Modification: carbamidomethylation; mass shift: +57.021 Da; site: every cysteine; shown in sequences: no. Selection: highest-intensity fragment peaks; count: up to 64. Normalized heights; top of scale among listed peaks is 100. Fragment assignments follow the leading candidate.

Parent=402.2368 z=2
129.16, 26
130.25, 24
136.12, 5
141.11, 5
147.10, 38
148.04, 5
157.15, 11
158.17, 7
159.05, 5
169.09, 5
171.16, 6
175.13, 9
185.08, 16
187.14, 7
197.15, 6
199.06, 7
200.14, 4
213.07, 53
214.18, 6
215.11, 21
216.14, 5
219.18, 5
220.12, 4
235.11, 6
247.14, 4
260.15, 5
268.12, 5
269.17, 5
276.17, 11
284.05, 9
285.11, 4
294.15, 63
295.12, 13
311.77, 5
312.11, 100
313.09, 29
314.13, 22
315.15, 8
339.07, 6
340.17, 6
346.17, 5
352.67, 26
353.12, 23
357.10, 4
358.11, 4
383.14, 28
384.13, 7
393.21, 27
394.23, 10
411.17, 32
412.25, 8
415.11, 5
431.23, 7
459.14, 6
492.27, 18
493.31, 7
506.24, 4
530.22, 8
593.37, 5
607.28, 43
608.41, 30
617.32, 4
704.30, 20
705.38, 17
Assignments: 129.16 = y1-H2O+; 147.10 = y1+; 169.09 = a2+; 197.15 = b2+; 276.17 = y2-H2O+; 284.05 = a3+; 294.15 = y2+; 312.11 = b3+; 352.67 = y6++; 383.14 = a4+; 411.17 = b4+; 412.25 = b4+ isotope; 492.27 = y4+ or b5-H2O+; 607.28 = y5+; 704.30 = y6+
Candidate peptides:
1) VPDVVFK, firm
Modified residues: none; Calculated mass: 802.4589 Da; Error: +0.2 ppm; Share of listed intensity explained: 46%; Backbone bonds with an ion: 6 of 6; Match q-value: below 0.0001; From protein: Glutathione-dependent peroxiredoxin (Tery_0162, Q11A18); Order not shown by the fragments: none

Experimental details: Sample origin: Trichodesmium erythraeum IMS101. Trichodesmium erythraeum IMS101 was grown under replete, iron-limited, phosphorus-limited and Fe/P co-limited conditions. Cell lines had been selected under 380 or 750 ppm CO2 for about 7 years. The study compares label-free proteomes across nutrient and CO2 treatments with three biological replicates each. Experimental condition: strain: IMS101. The enzyme used for digestion was trypsin. Measurements were performed with Orbitrap Fusion as the instrument. Low-resolution MS/MS; allow 0.5 m/z on fragment masses.